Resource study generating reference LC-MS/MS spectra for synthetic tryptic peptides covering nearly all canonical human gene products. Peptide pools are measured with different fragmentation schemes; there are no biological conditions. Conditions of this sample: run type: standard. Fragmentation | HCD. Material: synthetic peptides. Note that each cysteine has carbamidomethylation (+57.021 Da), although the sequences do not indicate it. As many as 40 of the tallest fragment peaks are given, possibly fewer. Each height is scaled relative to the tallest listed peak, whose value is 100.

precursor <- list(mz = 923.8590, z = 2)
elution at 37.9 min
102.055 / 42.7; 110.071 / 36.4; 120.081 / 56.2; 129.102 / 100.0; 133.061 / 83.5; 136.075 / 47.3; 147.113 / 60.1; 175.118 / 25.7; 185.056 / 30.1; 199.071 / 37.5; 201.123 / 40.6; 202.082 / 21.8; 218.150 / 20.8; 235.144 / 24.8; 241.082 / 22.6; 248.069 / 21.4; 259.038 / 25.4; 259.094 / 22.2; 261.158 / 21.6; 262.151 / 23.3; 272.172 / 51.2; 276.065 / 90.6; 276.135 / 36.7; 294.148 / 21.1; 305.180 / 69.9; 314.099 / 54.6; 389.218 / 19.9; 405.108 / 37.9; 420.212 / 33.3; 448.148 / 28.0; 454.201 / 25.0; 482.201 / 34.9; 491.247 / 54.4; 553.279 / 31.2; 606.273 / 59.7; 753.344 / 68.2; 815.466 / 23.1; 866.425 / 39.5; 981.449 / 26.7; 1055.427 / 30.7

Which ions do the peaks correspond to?
102.055 is imm. E, 120.081 is imm. F, 129.102 is y_1-H2O, 147.113 is y_1, 201.123 is y_2-NH3, 202.082 is internal-SN, 218.150 is y_2, 241.082 is internal-EE-H2O, 248.069 is a_2, 259.094 is internal-EE, 261.158 is internal-IF, 276.065 is b_2, 305.180 is y_3, 405.108 is b_3, 420.212 is y_4, 448.148 is internal-SNMD, 491.247 is y_5, 606.273 is y_6, 753.344 is y_7, 866.425 is y_8, 981.449 is y_9

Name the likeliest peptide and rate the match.
DCEESNMDIFDADSAK (prob. 0.99)